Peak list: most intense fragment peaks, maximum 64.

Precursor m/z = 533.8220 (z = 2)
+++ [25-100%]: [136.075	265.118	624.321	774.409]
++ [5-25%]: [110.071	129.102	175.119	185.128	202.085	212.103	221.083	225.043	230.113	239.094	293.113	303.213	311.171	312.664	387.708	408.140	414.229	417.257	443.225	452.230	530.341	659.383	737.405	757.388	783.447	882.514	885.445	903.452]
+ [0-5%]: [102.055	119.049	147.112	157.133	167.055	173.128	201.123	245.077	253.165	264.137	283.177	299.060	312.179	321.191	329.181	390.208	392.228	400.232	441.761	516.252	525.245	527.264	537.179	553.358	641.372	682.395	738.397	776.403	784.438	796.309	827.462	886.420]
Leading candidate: LAVTELHKR, 90%
PTMs: none; Molecular formula: C47H83N15O13; Mass error: -0.0 ppm; Explained intensity: 13%; Bonds covered: 6 of 8; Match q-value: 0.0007; Order taken from the database: L1-A2, L6-H7
Peaks accounted for: 102.055 imm. E, 110.071 imm. H, 157.133 a(2), 175.119 y(1), 185.128 b(2), 303.213 y(2), 392.228 y(6)²⁺, 441.761 y(7)²⁺, 553.358 y(4), 682.395 y(5), 783.447 y(6), 882.514 y(7)
Probable second peptide in the scan: YEDEINKR [z=2] - 293.113 b(2), 408.140 b(3), 417.257 y(3), 530.341 y(4), 537.179 b(4), 659.383 y(5), 774.409 y(6), 903.452 y(7)

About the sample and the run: Proteins were subjected to digestion with trypsin. Tandem mass spectra were obtained on Q Exactive HF.